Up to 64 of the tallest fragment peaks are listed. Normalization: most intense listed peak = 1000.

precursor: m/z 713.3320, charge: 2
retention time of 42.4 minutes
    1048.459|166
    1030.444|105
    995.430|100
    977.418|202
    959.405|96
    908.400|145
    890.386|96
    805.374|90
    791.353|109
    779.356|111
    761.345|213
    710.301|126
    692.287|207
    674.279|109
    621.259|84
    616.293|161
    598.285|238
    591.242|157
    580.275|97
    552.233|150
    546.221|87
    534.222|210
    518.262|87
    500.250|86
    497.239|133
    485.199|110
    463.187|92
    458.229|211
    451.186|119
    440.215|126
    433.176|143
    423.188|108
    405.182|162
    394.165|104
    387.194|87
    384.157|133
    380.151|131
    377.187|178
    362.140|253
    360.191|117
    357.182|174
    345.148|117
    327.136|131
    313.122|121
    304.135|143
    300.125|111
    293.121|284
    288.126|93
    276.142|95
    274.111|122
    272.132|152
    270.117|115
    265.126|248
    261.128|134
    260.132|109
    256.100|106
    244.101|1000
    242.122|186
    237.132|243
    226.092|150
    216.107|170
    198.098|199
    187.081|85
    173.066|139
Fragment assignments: b4+ = 357.182; y4+ = 360.191; int. TYE = 394.165; int. TGTY = 423.188; b5-H2O+ = 440.215; int. GTYE = 451.186; b5+ = 458.229; b6-H2O+ = 497.239; y6-H2O+ = 500.250; y6+ = 518.262; b7-H2O+ = 598.285; b7+ = 616.293; b8-H2O+ = 761.345; b8+ = 779.356; b9-H2O+ = 890.386; b9+ = 908.400; b10-H2O+ = 977.418; b10+ = 995.430; b11-H2O+ = 1048.459
Candidates, best first:
* DGALTGTYESAVGNA 0.99
Mods: none
Molecular formula: C59H92N16O25
Calculated mass: 1424.6420 Da
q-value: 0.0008
Termini: one end was not made by the enzyme
Residues whose order the peaks leave open: D1-L4, G6-T7, V12-A15

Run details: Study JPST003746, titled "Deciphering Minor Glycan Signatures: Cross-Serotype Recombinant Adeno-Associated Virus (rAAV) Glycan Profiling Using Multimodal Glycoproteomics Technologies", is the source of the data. The study profiles minor glycan signatures in recombinant adeno-associated virus preparations across serotypes using lectin microarrays and LC-MS/MS glycoproteomics. Runs compare Urtica dioica lectin (UDA) single-step protein-level enrichment with UDA protein/glycopeptide dual enrichment around Asp-N digestion, on vectors of different serotypes including empty capsids. Experimental condition: organism: adeno-associated virus (recombinant vector); strain: AAV serotype 5; material: purified recombinant AAV vector preparation. The sample was digested using Asp-N. The mass spectrometer was timsTOF fleX MALDI-2.